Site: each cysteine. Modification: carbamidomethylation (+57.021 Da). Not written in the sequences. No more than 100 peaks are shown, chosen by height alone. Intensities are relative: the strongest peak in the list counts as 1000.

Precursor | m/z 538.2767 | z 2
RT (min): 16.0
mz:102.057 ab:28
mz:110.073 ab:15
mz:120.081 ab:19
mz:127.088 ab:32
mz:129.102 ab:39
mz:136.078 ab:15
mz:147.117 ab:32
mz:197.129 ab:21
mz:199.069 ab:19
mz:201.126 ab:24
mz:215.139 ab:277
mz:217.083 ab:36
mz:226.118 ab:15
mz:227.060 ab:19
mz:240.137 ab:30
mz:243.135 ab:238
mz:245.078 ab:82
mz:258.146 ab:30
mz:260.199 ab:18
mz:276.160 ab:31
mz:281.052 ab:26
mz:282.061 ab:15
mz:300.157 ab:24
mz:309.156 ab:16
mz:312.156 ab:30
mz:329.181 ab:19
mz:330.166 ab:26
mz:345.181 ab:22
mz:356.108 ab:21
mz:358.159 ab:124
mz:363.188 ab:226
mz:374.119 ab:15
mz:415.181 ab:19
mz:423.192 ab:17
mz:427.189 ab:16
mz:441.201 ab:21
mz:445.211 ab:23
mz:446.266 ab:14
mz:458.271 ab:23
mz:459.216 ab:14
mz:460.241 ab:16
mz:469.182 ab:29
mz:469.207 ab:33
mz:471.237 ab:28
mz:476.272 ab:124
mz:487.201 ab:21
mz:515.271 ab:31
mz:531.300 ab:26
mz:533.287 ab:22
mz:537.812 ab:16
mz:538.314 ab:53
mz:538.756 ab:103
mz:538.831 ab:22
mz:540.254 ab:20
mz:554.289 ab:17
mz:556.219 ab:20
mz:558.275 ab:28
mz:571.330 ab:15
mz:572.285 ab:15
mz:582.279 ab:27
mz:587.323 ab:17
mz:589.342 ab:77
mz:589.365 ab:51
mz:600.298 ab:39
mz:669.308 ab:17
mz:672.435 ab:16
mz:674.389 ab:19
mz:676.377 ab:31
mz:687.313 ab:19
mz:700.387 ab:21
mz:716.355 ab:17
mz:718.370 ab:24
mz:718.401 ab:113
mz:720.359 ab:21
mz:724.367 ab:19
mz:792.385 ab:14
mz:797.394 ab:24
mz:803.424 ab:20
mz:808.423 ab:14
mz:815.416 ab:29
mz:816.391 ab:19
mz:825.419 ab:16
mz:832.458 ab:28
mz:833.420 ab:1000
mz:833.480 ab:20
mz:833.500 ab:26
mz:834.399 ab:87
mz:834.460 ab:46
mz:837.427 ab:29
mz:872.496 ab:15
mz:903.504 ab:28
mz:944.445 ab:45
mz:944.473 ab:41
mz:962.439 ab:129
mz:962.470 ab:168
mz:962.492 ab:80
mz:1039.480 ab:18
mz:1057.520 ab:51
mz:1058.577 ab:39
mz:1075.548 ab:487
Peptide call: LEDELLSEK
How sure: 99%
PTMs: none
Chemical formula: C46H78N10O19
Error: -5.2 ppm
Share of listed intensity explained: 63%
Bond coverage: 7 of 8
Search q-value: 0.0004
Precursor neutral mass: 1074.539 Da
Order taken from the database: E8-K9
Marked peaks: 833.420 -> y7, 1075.548 -> precursor, 215.139 -> a2, 243.135 -> b2, 363.188 -> y3, 962.470 -> y8, 476.272 -> y4, 358.159 -> b3, 718.401 -> y6, 245.078 -> internal ED, 589.365 -> y5, 944.445 -> y8-H2O, 129.102 -> y1-H2O, 600.298 -> b5, 217.083 -> internal SE, 276.160 -> y2, 258.146 -> y2-H2O, 815.416 -> y7-H2O, 582.279 -> b5-H2O, 330.166 -> a3, 201.126 -> internal LS, 458.271 -> y4-H2O, 345.181 -> y3-H2O, 700.387 -> y6-H2O, 356.108 -> internal EDE-H2O, 487.201 -> b4, 816.391 -> y7-NH3, 374.119 -> internal EDE

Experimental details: Organism(s): Taenia hydatigena. The study compares the proteomes of two parts of the larval cyst (Cysticercus tenuicollis) of the canine tapeworm Taenia hydatigena: the scolex (CS) and the cyst without the scolex (CWS). The cysts were collected from the mesentery of slaughtered sheep and profiled by label-free LC-MS/MS, with selected proteins validated by Western blotting. Cyst parts ground in liquid nitrogen with protease inhibitors, centrifuged, filtered; SDS-PAGE, gel bands in-gel digested; nanoLC-MS/MS on LTQ Orbitrap Velos, DDA top 8, HCD; Mascot search against Taenia solium database, iBAQ label-free quantification. Protease used: trypsin.